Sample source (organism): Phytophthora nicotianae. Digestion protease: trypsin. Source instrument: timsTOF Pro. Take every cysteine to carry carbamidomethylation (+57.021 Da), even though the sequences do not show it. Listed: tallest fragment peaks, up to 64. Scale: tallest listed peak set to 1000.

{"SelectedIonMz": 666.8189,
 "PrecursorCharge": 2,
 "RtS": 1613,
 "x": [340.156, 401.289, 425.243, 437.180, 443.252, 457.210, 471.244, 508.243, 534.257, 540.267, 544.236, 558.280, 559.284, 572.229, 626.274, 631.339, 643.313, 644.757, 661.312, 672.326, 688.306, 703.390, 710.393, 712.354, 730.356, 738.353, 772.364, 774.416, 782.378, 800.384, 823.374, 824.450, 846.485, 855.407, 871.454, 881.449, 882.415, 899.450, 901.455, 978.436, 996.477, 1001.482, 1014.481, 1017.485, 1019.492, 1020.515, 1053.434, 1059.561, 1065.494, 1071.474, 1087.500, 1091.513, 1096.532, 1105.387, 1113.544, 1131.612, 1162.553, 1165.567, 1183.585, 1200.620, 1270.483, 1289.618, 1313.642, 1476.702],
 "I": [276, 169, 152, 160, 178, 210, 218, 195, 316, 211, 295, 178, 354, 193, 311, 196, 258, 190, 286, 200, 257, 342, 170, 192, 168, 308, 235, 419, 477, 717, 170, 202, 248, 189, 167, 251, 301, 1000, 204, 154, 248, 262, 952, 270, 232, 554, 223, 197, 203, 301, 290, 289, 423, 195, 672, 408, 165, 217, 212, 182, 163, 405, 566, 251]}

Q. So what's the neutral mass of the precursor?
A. 1331.623 Da, where the mass equals 2 times (m/z − 1.00728).

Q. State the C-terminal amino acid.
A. It is asparagine (N).

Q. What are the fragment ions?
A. b3-18 = 340.16, a4 = 443.25, b4 = 471.24, b5-18 = 540.27, b5 = 558.28, y6-18 = 643.31, y6 = 661.31, b6 = 672.33, b7-18 = 782.38, b7 = 800.38, a8 = 871.45, b8-18 = 881.45, b8-17 = 882.42, b8 = 899.45, b9-18 = 996.48, b9 = 1014.48, b10-17 = 1096.53, b10 = 1113.54

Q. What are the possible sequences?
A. {"EIDISNQVDVSN": 0.99}